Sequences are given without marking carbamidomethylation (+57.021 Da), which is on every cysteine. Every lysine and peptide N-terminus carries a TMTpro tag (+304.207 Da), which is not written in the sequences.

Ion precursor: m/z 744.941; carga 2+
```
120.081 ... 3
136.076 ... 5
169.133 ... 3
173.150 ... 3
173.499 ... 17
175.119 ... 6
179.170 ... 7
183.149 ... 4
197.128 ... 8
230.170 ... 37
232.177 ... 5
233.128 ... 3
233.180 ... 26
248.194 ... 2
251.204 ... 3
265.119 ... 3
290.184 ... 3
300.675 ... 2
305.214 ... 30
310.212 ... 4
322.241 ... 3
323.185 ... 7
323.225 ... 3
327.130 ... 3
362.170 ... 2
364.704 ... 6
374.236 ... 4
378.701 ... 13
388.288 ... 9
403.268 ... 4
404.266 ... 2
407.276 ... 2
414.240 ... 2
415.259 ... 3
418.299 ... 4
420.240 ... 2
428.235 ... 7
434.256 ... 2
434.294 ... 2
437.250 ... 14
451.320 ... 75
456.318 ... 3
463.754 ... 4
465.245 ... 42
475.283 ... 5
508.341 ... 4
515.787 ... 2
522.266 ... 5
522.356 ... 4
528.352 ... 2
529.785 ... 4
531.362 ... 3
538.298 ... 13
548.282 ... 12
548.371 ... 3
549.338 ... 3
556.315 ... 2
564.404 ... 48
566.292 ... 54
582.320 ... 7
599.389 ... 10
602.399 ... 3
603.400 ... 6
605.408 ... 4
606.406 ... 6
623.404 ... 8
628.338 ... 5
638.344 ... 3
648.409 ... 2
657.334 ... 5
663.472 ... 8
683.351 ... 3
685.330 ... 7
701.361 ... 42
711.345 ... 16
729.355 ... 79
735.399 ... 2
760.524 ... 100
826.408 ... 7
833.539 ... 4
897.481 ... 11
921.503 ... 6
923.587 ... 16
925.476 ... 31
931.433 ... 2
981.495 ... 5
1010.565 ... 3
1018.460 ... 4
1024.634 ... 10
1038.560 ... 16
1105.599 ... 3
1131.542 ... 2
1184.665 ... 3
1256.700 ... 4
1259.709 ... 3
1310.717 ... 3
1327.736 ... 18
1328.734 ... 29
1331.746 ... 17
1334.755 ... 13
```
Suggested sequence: CTYPVLK - secure, 99%
Modified residues: only the fixed ones | Formula: C56[13C]14H115N11[15N]4O17S | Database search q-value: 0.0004
Peak assignments: 760.524 is y(4); 729.355 is b(3); 451.320 is y(1); 566.292 is b(2); 564.404 is y(2); 701.361 is a(3); 465.245 is b(1); 925.476 is b(5); 305.214 is intact tag; 1038.560 is b(6); 711.345 is b(3)-H2O; 923.587 is y(5); 437.250 is a(1); 538.298 is a(2); 548.282 is b(2)-H2O; 897.481 is a(5); 1024.634 is y(6); 197.128 is internal PV; 663.472 is y(3); 826.408 is b(4); 136.076 is immonium Y; 310.212 is internal PVL; 1010.565 is a(6); 169.133 is internal PV-CO; 265.119 is internal TY; 434.294 is y(1)-NH3; 362.170 is internal TYP

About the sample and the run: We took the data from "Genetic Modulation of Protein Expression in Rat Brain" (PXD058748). The biological material was derived from Rattus norvegicus. The sample: material: whole brain. enzyme=trypsin. Acquisition details: instrument Orbitrap Fusion, fragmentation HCD.